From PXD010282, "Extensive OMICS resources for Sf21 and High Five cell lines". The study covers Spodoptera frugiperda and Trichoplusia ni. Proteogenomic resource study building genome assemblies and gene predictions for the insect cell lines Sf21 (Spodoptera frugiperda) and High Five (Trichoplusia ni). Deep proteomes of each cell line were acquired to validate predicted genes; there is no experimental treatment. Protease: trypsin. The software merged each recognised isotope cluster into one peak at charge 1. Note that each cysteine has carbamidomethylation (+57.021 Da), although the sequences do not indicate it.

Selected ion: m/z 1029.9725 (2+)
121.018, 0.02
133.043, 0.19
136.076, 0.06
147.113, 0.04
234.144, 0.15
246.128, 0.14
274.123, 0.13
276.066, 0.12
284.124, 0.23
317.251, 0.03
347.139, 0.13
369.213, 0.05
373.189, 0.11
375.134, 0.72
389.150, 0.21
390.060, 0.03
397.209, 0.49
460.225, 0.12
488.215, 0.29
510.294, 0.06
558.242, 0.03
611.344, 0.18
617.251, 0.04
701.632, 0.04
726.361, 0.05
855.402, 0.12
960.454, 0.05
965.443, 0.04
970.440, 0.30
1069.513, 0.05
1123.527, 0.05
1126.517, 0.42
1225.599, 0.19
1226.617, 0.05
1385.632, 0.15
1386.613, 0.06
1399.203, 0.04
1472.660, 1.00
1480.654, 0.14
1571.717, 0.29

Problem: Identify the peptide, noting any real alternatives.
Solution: VDCLVSCVGVDEDTLYSK [very high]

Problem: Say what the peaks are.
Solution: 133.04 imm C(cam), 136.08 imm Y, 147.11 y1, 234.14 y2, 246.13 internal CL-28, 274.12 internal CL, 276.07 internal DC, 347.14 a3, 373.19 internal CLV, 375.13 b3, 389.15 internal DCL, 397.21 y3, 460.23 a4, 488.22 b4, 510.29 y4, 611.34 y5, 726.36 y6, 855.40 y7, 970.44 y8, 1069.51 y9, 1126.52 y10, 1225.60 y11, 1385.63 y12, 1472.66 y13, 1571.72 y14

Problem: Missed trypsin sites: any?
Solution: Count: 0.